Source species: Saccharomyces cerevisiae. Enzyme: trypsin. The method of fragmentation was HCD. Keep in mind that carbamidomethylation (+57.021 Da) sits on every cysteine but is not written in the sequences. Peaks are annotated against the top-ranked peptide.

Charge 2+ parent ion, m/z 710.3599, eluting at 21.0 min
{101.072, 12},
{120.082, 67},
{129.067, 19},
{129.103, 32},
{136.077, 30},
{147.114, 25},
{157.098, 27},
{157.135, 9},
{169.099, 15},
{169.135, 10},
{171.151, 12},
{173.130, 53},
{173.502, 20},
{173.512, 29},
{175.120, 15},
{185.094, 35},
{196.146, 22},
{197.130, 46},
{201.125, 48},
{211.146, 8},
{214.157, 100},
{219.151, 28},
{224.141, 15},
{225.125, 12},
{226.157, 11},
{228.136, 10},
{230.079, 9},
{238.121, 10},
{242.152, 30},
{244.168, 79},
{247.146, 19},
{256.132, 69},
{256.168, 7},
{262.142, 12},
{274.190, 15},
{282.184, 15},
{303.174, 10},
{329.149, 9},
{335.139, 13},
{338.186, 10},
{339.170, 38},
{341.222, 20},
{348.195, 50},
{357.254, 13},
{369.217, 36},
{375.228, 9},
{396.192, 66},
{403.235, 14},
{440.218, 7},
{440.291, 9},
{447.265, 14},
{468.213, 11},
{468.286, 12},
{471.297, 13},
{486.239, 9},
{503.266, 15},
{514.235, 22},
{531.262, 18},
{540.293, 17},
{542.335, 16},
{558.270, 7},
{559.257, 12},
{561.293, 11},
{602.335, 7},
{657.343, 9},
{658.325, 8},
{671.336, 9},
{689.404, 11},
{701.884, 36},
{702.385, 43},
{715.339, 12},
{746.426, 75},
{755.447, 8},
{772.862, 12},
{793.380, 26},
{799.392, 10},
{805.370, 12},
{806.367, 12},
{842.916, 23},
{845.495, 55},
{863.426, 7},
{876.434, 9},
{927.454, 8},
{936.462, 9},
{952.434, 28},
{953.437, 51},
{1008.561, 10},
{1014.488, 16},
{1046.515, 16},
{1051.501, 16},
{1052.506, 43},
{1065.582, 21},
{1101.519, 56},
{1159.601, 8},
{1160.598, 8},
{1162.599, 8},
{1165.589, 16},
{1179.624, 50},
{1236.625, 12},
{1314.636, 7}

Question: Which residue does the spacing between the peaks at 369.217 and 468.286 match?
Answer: The distance between the peaks is 99.069, which fits the residue mass of valine (V), 99.068.

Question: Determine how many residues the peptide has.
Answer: Length: 13 residues.

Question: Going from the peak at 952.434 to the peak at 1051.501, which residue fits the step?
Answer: Difference 99.067, in line with valine (V) (residue mass 99.068).

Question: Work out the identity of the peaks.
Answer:
147.114 y1
262.142 y2
375.228 y3
561.293 y5
805.370 y7
952.434 y8
1051.501 y9
185.094 b2
256.132 b3
369.217 b4
468.286 b5
129.103 y1-H2O
468.213 y8-NH3++
658.325 y12-NH3++
238.121 b3-H2O
157.098 a2
228.136 a3
341.222 a4
440.291 a5
120.082 F immonium
806.367 y7 isotope

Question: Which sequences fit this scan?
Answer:
1) SPALVFEDADLDK (0.99)

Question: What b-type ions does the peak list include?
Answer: b2, b3, b4 and b5.

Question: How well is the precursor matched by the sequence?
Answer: From the calculated m/z, 710.3537, an error of +8.7 ppm follows.

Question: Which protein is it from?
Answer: Aldehyde dehydrogenase [NAD(P)+] 1 (ALD2, P47771), residues 273 to 285; it is shared, with other genes numbering 1.

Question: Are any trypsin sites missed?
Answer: No missed sites.